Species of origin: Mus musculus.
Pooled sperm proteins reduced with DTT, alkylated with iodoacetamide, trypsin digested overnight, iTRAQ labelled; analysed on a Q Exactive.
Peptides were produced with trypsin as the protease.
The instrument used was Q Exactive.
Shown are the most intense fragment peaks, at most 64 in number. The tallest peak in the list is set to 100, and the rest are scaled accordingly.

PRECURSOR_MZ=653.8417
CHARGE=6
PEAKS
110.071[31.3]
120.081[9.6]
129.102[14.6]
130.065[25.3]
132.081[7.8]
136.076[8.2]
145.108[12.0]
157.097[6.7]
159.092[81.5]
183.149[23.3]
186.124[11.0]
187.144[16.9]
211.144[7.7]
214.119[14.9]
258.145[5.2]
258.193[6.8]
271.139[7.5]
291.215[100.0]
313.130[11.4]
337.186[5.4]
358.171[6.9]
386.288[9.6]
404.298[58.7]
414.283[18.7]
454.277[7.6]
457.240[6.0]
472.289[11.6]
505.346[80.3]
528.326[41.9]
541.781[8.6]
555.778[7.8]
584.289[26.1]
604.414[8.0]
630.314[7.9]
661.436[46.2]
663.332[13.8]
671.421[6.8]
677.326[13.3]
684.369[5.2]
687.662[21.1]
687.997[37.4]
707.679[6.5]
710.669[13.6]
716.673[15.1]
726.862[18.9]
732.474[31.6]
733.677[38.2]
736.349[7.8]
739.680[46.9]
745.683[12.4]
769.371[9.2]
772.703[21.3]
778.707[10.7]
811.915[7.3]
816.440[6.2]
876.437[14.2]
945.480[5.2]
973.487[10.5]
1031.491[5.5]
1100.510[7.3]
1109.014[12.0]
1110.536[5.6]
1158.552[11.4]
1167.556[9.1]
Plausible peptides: {"[iTRAQ4plex]-LGVNPTSC[Carbamidomethyl]HGWVLGEHGDSSVPIWSGVNVAGVTLK[iTRAQ4plex]": "almost certain, 99%"}
PTMs: an iTRAQ 4-plex tag on the N-terminus, carbamidomethylation on C8 and an iTRAQ 4-plex tag on K35; Chemical formula: C169[13C]6H273N47[15N]2O51S; Monoisotopic mass: 3917.0138 Da; Mass error: -1.8 ppm; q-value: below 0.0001; Source protein: L-lactate dehydrogenase C chain (Ldhc, P00342); Position in protein: 178-212; Species: Mus musculus; Neutral mass: 3917.007 Da
Peaks accounted for: 110.071 (imm H) | 129.102 (GV-CO internal) | 145.108 (cleaved tag) | 157.097 (GV internal) | 159.092 (imm W) | 183.149 (PI-CO internal) | 186.124 (VN-CO internal) | 211.144 (PI internal) | 214.119 (VN internal) | 258.145 (GVT internal) | 258.193 (b1) | 271.139 (GVN internal) | 291.215 (y1) | 358.171 (SGVN internal) | 386.288 (a3) | 404.298 (y2) | 414.283 (b3) | 505.346 (y3) | 528.326 (b4) | 555.778 (b9^2) | 584.289 (b10^2) | 604.414 (y4) | 630.314 (b16^3) | 661.436 (y5) | 677.326 (b11^2) | 687.662 (b18^3) | 687.997 (b18^3 13C) | 716.673 (b19^3) | 726.862 (b12^2) | 732.474 (y6) | 745.683 (b20^3) | 778.707 (b21^3) | 811.915 (b14^2) | 876.437 (b15^2) | 973.487 (b8) | 1109.014 (b20-H2O^2) | 1158.552 (b21-H2O^2)